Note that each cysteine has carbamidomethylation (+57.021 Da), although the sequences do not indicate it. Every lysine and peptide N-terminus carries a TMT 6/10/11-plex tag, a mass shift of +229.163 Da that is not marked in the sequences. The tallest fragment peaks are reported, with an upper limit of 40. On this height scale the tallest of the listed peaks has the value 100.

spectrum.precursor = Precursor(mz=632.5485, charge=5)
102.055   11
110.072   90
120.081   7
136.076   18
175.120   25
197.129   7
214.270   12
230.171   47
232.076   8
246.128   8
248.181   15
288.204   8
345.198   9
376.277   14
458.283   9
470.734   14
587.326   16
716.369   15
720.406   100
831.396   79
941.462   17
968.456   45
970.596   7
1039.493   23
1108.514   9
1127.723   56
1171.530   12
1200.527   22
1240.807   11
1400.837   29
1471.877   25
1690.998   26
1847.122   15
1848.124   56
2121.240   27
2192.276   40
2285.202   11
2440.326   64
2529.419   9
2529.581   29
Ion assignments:
| m/z | ion |
|---|---|
| 102.055 | imm E |
| 110.072 | imm H |
| 136.076 | imm Y |
| 175.120 | y1 |
| 197.129 | int(PV) |
| 230.171 | tag ion |
| 232.076 | int(AC) |
| 345.198 | b1 |
| 458.283 | b2 |
| 587.326 | b3 |
| 716.369 | b4 |
| 720.406 | y6 |
| 831.396 | b5 |
| 968.456 | b6 |
| 1039.493 | b7 |
| 1127.723 | int(PIKKSD) |
| 1847.122 | y12 |
Candidates, best first:
1. DLEEDHACIPIKKSDPVVSYR	99%
Modifications: only the fixed ones; Formula: C131[13C]12H231N32[15N]3O42S; Backbone bonds with an ion: 10 of 20; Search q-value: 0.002; From protein: Elongation factor 2 (EEF2, P13639); Residues: 560-580; Organism: Homo sapiens; Neutral mass: 3157.706 Da; Order not fixed by the main ion series: C8-I9, P10-D15, P16-Y20

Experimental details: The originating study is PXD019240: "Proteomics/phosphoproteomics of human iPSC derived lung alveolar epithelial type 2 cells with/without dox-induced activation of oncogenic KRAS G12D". Species sampled: Homo sapiens. Recorded for this sample: strain: iPSC line with NKX2-1 GFP and SFTPC tdTomato reporters; material: iPSC-derived alveolar epithelial type 2 cells; genotype: doxycycline-inducible KRAS G12D in AAVS1; extract: whole proteome; tmt mix: doxycycline vs vehicle. Digestion enzyme: trypsin. The peptides were measured on Q Exactive HF-X. Fragment peaks have been charge-reduced to 1+ wherever their charge could be determined.